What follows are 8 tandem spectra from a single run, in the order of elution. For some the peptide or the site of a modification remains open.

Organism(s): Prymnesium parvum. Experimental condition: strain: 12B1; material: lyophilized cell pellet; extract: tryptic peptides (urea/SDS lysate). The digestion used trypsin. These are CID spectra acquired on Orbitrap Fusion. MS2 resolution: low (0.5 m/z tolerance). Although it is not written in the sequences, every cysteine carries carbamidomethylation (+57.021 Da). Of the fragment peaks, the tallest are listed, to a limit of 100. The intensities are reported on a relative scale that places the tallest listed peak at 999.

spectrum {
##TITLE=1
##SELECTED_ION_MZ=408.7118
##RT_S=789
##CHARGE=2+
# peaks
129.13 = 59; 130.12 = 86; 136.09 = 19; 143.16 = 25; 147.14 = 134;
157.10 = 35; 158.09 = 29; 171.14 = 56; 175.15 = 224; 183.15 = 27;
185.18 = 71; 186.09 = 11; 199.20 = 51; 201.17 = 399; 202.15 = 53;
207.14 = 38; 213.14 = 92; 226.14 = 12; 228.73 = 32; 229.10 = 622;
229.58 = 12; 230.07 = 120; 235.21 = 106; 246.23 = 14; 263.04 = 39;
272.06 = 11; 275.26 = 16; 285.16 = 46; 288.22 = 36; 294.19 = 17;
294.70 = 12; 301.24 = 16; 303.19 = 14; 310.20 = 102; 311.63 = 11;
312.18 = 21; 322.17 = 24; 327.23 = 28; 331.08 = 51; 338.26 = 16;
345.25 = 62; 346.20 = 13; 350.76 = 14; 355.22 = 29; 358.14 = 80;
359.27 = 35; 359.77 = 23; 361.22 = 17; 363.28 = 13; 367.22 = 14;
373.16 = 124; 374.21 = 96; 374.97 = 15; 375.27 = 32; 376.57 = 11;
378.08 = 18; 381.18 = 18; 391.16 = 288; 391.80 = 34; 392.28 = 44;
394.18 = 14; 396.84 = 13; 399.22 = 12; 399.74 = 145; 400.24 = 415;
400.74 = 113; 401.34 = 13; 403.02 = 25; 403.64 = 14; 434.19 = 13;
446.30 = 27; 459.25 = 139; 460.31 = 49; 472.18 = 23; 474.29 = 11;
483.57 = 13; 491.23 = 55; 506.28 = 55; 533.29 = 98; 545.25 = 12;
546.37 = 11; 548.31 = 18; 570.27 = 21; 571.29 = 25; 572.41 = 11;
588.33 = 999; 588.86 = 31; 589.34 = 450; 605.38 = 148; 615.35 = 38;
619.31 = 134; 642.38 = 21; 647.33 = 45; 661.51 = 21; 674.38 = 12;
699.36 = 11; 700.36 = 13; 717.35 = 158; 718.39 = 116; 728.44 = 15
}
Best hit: VEENGIR (90%)
Protein's organism: Prymnesium parvum
Fragment ions:
175.15: y1+
288.22: y2+
345.25: y3+
459.25: y4+
588.33: y5+
717.35: y6+
229.10: b2+
358.14: b3+
472.18: b4+
642.38: b6+
157.10: y1-H2O+
327.23: y3-H2O+
570.27: y5-H2O+
571.29: y5-NH3+
201.17: a2+
399.74: prec-H2O++
460.31: y4+ isotope
572.41: y5-NH3+ isotope

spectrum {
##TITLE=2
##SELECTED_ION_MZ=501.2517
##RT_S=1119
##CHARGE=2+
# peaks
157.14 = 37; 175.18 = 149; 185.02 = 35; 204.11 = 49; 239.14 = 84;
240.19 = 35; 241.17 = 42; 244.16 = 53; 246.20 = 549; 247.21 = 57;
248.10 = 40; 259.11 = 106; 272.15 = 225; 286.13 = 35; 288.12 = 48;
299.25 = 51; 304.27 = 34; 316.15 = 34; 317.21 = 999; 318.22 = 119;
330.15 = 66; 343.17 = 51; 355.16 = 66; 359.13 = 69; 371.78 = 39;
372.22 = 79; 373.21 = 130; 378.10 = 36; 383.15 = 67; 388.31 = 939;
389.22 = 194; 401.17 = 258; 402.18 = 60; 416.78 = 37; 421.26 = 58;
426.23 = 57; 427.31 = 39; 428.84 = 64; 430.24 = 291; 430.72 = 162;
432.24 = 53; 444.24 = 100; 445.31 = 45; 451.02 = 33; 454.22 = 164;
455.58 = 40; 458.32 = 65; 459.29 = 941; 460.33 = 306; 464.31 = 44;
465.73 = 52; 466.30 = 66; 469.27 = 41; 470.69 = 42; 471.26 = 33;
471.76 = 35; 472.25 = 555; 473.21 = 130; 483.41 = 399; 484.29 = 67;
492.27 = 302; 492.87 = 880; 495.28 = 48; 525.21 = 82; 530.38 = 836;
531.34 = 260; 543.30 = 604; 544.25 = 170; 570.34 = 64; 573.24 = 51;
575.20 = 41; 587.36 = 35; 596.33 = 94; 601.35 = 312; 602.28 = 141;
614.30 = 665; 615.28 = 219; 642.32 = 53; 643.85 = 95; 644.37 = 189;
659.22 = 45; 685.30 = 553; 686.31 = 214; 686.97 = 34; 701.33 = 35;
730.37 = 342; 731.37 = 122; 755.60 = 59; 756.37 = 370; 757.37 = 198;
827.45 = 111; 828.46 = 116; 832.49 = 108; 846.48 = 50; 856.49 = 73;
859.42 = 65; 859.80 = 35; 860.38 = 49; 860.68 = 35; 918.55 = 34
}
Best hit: AAEEAAAAAAR (95%)
Protein's organism: Prymnesium parvum
Fragment ions:
175.18: y1+
246.20: y2+
317.21: y3+
388.31: y4+
459.29: y5+
530.38: y6+
601.35: y7+
730.37: y8+
859.42: y9+
430.24: y9++
272.15: b3+
401.17: b4+
472.25: b5+
543.30: b6+
614.30: b7+
685.30: b8+
756.37: b9+
827.45: b10+
157.14: y1-H2O+
299.25: y3-H2O+
383.15: b4-H2O+
454.22: b5-H2O+
525.21: b6-H2O+
596.33: b7-H2O+
244.16: a3+
373.21: a4+
444.24: a5+
492.27: prec-H2O++
389.22: y4+ isotope
402.18: b4+ isotope
460.33: y5+ isotope
473.21: b5+ isotope
531.34: y6+ isotope
544.25: b6+ isotope
602.28: y7+ isotope
615.28: b7+ isotope
686.31: b8+ isotope
731.37: y8+ isotope
757.37: b9+ isotope

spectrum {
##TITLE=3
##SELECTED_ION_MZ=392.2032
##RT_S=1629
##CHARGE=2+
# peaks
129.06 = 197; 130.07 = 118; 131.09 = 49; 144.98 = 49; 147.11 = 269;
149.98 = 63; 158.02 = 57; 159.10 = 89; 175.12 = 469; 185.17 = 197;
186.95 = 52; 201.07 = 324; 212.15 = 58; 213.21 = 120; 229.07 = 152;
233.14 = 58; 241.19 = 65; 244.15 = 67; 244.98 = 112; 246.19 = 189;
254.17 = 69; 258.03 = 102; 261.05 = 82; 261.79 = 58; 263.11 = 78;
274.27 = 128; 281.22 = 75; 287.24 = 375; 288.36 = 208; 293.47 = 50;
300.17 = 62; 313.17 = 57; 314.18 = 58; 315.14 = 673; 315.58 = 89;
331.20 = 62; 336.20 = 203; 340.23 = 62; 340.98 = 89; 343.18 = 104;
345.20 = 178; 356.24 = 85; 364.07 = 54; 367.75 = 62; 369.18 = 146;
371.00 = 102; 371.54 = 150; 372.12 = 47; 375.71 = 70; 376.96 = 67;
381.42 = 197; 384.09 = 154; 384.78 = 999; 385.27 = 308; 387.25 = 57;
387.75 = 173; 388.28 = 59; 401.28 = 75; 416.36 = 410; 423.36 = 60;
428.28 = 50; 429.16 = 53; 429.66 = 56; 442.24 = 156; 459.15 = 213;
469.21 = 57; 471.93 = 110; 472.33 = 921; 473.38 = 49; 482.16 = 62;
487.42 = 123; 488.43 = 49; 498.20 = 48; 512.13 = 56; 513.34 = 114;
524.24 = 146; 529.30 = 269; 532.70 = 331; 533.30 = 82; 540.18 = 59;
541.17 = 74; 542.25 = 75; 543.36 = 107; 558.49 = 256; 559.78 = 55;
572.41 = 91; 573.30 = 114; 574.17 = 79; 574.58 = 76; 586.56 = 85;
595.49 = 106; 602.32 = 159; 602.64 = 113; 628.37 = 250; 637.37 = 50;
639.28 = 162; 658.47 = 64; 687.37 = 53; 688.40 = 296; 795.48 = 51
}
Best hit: unidentified

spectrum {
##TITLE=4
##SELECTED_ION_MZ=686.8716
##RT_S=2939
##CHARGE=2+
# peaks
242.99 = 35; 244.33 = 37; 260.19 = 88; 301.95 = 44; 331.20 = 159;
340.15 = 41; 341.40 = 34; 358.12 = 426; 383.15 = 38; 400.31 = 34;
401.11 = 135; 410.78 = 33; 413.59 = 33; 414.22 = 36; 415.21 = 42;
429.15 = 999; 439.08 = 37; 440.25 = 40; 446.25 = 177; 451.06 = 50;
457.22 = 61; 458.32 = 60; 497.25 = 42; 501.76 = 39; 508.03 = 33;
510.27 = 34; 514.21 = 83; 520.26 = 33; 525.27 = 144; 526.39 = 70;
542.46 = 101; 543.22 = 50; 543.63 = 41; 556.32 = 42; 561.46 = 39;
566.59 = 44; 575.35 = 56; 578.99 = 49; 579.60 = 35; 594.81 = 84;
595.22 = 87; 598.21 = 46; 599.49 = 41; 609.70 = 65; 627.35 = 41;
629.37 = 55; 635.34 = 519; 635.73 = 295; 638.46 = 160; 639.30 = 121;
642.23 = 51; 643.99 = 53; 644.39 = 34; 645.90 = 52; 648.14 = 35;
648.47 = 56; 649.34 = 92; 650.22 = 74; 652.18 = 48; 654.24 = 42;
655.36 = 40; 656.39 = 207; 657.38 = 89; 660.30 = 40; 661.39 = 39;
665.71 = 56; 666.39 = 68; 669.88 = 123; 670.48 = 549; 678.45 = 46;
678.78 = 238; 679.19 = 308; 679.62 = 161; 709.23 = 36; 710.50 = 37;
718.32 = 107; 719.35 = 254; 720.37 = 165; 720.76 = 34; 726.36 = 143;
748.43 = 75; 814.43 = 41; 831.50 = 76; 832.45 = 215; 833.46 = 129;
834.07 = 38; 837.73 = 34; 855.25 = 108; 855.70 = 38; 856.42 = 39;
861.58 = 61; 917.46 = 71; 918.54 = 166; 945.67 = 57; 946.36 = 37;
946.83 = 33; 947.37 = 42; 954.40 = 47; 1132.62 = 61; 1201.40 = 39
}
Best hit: unidentified

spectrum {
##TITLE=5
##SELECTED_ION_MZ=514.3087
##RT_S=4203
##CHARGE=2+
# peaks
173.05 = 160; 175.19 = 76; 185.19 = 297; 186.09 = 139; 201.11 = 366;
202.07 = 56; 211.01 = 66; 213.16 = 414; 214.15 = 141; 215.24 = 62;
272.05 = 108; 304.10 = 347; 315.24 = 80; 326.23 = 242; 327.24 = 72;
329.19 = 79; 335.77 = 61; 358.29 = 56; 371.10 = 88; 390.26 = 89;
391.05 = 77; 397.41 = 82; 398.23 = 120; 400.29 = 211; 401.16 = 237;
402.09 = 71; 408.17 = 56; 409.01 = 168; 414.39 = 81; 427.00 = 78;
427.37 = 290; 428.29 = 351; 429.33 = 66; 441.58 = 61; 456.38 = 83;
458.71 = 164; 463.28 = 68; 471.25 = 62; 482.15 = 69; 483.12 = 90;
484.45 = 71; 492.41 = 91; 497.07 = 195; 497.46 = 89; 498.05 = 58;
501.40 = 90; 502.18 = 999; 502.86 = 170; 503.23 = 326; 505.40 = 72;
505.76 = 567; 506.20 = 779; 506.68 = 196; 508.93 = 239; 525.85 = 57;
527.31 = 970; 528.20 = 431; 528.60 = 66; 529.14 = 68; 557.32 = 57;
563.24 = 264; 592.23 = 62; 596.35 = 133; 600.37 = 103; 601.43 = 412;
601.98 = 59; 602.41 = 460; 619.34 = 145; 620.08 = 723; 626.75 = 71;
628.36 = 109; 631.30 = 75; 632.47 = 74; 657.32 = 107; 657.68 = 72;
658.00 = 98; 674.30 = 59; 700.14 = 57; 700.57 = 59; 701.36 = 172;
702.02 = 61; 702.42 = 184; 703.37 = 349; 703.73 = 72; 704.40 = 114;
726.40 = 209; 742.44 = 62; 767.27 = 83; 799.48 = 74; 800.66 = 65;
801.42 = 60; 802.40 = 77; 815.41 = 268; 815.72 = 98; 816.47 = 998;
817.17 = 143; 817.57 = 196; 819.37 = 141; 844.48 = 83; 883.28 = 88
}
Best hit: LVITPLTDR (50%)
Fragment ions:
175.19: y1+
601.43: y5+
702.42: y6+
815.41: y7+
213.16: b2+
326.23: b3+
427.37: b4+
619.34: b6-H2O+
185.19: a2+

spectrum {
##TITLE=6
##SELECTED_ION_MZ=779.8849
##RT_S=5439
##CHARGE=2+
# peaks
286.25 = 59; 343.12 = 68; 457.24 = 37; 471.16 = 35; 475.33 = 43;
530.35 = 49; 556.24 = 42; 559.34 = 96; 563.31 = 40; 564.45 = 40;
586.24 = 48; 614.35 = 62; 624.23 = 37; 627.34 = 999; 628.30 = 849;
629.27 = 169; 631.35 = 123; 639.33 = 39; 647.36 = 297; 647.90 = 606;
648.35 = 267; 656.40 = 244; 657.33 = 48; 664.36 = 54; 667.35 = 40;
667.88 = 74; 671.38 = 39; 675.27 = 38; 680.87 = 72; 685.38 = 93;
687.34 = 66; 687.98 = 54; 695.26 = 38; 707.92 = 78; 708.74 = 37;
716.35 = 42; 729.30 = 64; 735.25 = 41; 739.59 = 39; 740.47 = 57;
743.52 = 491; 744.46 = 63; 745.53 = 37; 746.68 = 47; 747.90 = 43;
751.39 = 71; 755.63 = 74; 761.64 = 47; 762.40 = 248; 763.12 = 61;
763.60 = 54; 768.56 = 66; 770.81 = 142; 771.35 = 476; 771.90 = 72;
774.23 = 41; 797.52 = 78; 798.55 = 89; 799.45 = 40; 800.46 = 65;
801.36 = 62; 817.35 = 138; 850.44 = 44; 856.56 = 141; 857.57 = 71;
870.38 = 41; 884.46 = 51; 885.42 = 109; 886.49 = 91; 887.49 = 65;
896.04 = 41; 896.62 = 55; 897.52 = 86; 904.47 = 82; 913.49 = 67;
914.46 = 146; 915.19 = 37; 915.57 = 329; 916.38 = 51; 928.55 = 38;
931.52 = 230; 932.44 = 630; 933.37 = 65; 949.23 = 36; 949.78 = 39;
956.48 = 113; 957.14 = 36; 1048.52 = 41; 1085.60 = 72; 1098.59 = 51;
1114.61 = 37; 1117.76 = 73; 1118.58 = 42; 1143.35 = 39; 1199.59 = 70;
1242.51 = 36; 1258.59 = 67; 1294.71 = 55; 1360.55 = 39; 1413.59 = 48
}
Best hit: no confident match

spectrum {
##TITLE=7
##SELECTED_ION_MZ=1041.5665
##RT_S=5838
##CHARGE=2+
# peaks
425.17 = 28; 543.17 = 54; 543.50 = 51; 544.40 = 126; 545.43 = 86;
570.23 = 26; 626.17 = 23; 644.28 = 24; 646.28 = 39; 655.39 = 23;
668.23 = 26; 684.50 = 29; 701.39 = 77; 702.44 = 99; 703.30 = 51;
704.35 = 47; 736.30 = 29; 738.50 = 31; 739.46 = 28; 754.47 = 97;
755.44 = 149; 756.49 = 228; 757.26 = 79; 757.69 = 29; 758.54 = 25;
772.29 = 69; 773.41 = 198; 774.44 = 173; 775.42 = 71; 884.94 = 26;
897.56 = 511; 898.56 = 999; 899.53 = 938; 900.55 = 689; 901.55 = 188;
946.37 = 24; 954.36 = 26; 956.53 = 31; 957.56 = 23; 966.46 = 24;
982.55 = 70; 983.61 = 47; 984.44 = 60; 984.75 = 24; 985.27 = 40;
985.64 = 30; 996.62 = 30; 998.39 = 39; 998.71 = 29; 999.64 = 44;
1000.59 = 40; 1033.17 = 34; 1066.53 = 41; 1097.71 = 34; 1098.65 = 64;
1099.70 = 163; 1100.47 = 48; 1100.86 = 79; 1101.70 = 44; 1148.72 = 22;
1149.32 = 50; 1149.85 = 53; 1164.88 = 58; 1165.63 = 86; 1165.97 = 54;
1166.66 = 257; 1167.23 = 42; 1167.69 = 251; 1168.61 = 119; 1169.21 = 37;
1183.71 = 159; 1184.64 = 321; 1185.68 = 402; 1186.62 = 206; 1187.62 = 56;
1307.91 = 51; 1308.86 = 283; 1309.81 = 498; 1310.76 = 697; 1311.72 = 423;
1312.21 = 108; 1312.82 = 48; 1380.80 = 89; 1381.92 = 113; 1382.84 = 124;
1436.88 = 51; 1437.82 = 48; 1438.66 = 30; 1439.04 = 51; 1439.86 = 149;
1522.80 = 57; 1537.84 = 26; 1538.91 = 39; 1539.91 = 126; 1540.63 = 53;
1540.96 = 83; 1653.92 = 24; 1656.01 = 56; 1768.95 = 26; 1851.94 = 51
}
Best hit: unidentified

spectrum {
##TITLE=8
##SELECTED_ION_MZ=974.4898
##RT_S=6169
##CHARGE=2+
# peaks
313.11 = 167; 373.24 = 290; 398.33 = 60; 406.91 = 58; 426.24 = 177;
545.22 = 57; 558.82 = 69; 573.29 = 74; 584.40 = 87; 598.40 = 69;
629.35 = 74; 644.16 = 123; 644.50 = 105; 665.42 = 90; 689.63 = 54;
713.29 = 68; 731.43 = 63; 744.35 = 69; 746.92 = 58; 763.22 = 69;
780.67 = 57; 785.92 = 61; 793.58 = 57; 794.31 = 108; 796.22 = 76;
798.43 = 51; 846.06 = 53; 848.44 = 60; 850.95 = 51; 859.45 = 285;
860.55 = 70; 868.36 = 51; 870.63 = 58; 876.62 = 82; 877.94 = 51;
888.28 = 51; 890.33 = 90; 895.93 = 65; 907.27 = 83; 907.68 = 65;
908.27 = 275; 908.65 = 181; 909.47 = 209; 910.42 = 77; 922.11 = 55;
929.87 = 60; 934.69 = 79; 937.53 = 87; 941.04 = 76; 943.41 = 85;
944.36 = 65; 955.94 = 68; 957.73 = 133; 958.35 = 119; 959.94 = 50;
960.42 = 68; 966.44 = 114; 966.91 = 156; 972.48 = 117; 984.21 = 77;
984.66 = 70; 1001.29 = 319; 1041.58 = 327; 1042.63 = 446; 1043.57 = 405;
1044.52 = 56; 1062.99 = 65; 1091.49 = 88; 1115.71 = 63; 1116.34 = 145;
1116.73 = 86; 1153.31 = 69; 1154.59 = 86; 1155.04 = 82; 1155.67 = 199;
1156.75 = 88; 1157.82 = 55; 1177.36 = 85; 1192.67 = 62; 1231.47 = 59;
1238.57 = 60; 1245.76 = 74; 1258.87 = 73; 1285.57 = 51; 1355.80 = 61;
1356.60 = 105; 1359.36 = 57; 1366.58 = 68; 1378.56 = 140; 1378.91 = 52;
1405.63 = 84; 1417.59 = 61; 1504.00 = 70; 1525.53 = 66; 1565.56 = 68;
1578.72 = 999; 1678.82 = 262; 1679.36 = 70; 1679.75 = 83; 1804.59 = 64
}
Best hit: no peptide assigned